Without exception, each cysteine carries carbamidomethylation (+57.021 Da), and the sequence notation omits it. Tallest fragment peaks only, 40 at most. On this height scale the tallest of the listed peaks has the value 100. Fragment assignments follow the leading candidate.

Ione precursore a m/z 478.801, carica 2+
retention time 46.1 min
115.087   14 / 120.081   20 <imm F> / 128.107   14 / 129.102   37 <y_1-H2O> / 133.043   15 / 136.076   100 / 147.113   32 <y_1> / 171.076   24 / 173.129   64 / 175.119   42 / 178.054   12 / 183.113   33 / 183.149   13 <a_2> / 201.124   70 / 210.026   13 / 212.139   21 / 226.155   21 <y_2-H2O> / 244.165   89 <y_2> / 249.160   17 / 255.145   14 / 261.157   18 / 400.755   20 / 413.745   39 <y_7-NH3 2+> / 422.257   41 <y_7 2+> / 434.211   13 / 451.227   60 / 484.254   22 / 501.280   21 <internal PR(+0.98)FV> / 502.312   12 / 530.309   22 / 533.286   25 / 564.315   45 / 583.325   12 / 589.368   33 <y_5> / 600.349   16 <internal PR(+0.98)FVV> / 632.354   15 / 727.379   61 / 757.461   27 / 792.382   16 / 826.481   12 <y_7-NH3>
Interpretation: LPR(+0.98)FVVPK (prob. 0.90)
Modified residues: citrullination on R3
Calculated mass: 955.5855 Da
Explained intensity: 31%
Bonds covered: 4 of 7
Stretches of unproven order: P2-R3, F4-V6

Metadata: The protease here was trypsin. Spectra from Q Exactive, fragmentation method HCD.